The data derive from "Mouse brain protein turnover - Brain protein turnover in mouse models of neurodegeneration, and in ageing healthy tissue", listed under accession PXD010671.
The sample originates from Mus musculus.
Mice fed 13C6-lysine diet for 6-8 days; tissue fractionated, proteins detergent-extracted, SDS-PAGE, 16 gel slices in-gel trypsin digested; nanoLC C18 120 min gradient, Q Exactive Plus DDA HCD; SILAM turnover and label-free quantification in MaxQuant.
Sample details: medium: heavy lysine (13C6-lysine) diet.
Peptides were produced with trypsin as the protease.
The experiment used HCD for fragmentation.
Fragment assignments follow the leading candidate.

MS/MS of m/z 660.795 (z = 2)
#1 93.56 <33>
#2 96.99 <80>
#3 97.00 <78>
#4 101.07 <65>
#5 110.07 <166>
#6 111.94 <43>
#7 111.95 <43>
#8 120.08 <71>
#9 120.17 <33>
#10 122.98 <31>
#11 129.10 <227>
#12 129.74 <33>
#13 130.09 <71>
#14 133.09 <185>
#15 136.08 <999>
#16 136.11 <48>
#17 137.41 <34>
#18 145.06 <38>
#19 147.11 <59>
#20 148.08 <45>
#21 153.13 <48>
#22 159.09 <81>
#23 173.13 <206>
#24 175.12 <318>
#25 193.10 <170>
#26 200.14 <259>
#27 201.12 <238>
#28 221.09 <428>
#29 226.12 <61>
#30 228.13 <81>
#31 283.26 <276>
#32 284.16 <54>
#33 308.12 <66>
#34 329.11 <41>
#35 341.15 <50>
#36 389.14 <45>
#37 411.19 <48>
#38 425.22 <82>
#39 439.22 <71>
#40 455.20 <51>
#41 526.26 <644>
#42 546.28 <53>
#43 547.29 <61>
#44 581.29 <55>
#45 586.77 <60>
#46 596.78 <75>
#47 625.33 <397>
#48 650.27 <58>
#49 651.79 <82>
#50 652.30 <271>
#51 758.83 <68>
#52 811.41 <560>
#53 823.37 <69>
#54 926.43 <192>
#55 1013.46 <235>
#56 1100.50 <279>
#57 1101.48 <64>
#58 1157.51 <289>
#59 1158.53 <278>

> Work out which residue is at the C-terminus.
Arginine, symbol R.

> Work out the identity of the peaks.
y1 +R	175.12
y3 +SY	425.22
y4 +T	526.26
y5 +V	625.33
y6 +W	811.41
y7 +D	926.43
y8 +S	1013.46
y9 +S	1100.50
y10 +G	1157.51
b2 +YG	221.09
b3 +S	308.12
y7-NH3++	455.20
a2	193.10
prec-H2O++	651.79
internal GS	145.06
internal VT-CO	173.13
internal VT	201.12
internal SDW	389.14
imm(Y)	136.08
imm(W)	159.09

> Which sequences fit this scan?
YGSSDWVTSYR - very strong